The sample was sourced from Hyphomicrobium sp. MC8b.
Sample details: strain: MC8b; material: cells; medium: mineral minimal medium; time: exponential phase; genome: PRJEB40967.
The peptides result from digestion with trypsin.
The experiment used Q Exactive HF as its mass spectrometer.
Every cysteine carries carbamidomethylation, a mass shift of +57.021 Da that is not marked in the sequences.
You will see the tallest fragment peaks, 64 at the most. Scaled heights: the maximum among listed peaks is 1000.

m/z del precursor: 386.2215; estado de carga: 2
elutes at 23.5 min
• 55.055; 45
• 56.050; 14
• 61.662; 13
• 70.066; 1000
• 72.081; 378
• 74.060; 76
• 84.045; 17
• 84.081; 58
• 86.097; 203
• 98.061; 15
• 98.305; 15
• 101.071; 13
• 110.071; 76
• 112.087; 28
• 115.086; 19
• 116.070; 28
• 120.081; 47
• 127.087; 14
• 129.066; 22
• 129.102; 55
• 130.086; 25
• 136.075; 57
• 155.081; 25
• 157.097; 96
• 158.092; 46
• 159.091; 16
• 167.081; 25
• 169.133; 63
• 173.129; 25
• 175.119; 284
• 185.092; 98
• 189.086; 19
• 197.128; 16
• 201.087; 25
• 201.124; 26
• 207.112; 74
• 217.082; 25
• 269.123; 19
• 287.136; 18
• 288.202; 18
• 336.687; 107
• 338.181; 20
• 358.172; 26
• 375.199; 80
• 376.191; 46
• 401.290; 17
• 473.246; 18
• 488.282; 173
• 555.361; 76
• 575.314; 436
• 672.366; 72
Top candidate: VPSLAER - strong
Modifications: none
Molecular formula: C33H58N10O11
Calculated monoisotopic mass: 770.4287 Da
Bond coverage: 5 of 6
Observed mass: 770.428 Da
Order taken from the database: A5-E6
Peak assignments:
• 55.055; 45 = unknown
• 56.050; 14 = unknown
• 61.662; 13 = unknown
• 70.066; 1000 = imm P
• 72.081; 378 = imm V
• 74.060; 76 = unknown
• 84.045; 17 = imm E-H2O
• 84.081; 58 = unknown
• 86.097; 203 = imm L/I
• 98.061; 15 = unknown
• 98.305; 15 = unknown
• 101.071; 13 = unknown
• 110.071; 76 = unknown
• 112.087; 28 = imm R-NH3
• 115.086; 19 = unknown
• 116.070; 28 = unknown
• 120.081; 47 = unknown
• 127.087; 14 = unknown
• 129.066; 22 = unknown
• 129.102; 55 = unknown
• 130.086; 25 = unknown
• 136.075; 57 = unknown
• 155.081; 25 = unknown
• 157.097; 96 = PS-CO internal
• 158.092; 46 = y1-NH3
• 159.091; 16 = unknown
• 167.081; 25 = PS-H2O internal
• 169.133; 63 = a2
• 173.129; 25 = SL-CO internal
• 175.119; 284 = y1
• 185.092; 98 = PS internal
• 189.086; 19 = unknown
• 197.128; 16 = b2
• 201.087; 25 = AE internal
• 201.124; 26 = SL internal
• 207.112; 74 = unknown
• 217.082; 25 = unknown
• 269.123; 19 = unknown
• 287.136; 18 = y2-NH3
• 288.202; 18 = unknown
• 336.687; 107 = y6²⁺
• 338.181; 20 = unknown
• 358.172; 26 = y3-NH3
• 375.199; 80 = y3
• 376.191; 46 = unknown
• 401.290; 17 = unknown
• 473.246; 18 = unknown
• 488.282; 173 = y4
• 555.361; 76 = unknown
• 575.314; 436 = y5
• 672.366; 72 = y6